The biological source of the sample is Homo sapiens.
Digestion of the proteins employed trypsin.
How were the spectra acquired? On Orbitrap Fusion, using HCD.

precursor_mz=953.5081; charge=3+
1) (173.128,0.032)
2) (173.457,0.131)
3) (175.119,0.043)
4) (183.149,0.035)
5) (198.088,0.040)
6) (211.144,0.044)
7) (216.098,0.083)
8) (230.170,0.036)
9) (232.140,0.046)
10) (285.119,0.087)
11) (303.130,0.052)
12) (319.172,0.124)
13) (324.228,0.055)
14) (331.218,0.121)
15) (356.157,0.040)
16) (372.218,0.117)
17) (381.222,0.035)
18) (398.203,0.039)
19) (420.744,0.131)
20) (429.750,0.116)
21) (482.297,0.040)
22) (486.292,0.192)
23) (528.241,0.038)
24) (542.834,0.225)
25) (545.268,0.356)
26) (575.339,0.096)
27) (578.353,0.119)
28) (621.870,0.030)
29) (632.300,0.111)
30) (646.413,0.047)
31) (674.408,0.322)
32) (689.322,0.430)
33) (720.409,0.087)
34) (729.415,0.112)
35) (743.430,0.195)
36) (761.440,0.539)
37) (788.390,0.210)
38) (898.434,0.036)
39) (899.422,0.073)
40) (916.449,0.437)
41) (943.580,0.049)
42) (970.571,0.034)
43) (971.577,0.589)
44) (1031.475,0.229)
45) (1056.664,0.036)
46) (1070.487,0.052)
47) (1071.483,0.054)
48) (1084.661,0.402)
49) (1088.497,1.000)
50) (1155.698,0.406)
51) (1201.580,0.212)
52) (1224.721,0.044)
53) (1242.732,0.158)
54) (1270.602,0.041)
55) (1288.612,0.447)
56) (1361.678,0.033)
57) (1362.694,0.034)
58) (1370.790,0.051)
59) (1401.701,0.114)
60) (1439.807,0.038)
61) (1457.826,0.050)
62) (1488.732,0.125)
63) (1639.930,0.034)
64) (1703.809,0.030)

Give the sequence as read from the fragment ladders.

The precursor, m/z 953.5081 with charge state 3+, has neutral mass 2857.502 Da.

Take water plus a proton (19.018) as the start and read the y series from the C-terminus:
y1 175.119: +156.101 = R
y2 232.140: +57.021 = G
y3 319.172: +87.032 = S
y5 545.268: +226.096 = tentatively E + P, order unknown
y6 632.300: +87.032 = S
y7 689.322: +57.022 = G
y8 788.390: +99.068 = V
y9 916.449: +128.059 = Q
y10 1031.475: +115.026 = possibly D
y11 1088.497: +57.022 = G
y12 1201.580: +113.083 = L/I
y13 1288.612: +87.032 = S
y14 1401.701: +113.089 = L/I
y15 1488.732: +87.031 = S
y17 1703.809: +215.077 = tentatively N + T, or Q + S, order unknown
Gap between the last y ion and the whole peptide (MH+): 1154.70 = an unresolved gap

b series, reading in from the N-terminus, initial value a proton (1.007):
b1 331.218: +330.211 = T with the terminal +229.16
b3 575.339: +244.121 = tentatively F + P, or L/I + M, order unknown
b4 674.408: +99.069 = V
b5 761.440: +87.032 = S
b7 971.577: +210.137 = tentatively L/I + P, order unknown
b8 1084.661: +113.084 = L/I
b9 1155.698: +71.037 = A
b10 1242.732: +87.034 = S
b11 1370.790: +128.058 = Q
b12 1457.826: +87.036 = S

From these steps alone: [+229.1629]-T[244.121]VS[210.137]LASQSLSLG[115.026]QVGS[226.096]SGR. Mass does not tell L from I, so L stands for either.

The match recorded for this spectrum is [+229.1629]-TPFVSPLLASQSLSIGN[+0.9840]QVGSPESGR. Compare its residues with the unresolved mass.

244.121: PF, 244.121 by calculation
210.137: PL, 210.137 by calculation
115.026: N[+0.9840], 115.027 by calculation
226.096: PE, 226.095 by calculation
The whole peptide comes to 2857.502 Da, against 2857.502 measured.

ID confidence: 0.99
Fragment annotation: 175.119 y1 | 232.140 y2 | 319.172 y3 | 545.268 y5 | 632.300 y6 | 689.322 y7 | 788.390 y8 | 916.449 y9 | 1031.475 y10 | 1088.497 y11 | 1201.580 y12 | 1288.612 y13 | 1401.701 y14 | 1488.732 y15 | 1703.809 y17 | 331.218 b1 | 575.339 b3 | 674.408 b4 | 761.440 b5 | 971.577 b7 | 1084.661 b8 | 1155.698 b9 | 1242.732 b10 | 1370.790 b11 | 1457.826 b12 | 216.098 y4-NH3++ | 528.241 y5-NH3 | 898.434 y9-H2O | 899.422 y9-NH3 | 1070.487 y11-H2O | 1270.602 y13-H2O | 743.430 b5-H2O | 1224.721 b10-H2O | 1439.807 b12-H2O | 1639.930 b14-H2O | 646.413 a4 | 943.580 a7 | 1056.664 a8 | 183.149 int(PL-CO) | 211.144 int(PL) | 285.119 int(SQS-H2O) | 303.130 int(SQS) | 324.228 int(PLL) | 482.297 int(PLLAS) | 230.170 intact tag | 1071.483 y11-H2O isotope